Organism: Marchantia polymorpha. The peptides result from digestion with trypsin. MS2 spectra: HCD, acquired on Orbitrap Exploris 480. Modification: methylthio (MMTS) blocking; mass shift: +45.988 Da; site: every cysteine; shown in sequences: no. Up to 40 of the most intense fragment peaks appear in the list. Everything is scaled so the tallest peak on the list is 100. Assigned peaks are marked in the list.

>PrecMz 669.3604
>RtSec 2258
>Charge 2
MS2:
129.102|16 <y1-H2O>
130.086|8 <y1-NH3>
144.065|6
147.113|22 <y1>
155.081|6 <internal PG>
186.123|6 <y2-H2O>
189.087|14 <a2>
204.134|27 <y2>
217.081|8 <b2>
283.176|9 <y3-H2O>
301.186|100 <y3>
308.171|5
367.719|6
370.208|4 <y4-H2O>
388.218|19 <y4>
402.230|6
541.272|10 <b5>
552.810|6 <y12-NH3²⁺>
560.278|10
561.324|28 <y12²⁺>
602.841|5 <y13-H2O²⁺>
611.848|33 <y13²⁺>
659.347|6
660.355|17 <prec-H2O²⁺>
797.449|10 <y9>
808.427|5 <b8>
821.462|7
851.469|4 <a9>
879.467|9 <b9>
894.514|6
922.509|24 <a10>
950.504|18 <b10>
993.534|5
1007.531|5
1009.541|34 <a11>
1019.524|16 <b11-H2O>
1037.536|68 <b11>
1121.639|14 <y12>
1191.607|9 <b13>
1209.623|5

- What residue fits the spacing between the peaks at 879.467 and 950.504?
  Observed 71.037, residue mass 71.037, matched to alanine (A).

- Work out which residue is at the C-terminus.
  Lysine, K.

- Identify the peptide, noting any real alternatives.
  1. DTPARPGLAASPGK	confident

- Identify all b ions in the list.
  b2, b5, b8, b9, b10, b11 and b13.

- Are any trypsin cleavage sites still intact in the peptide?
  There are none.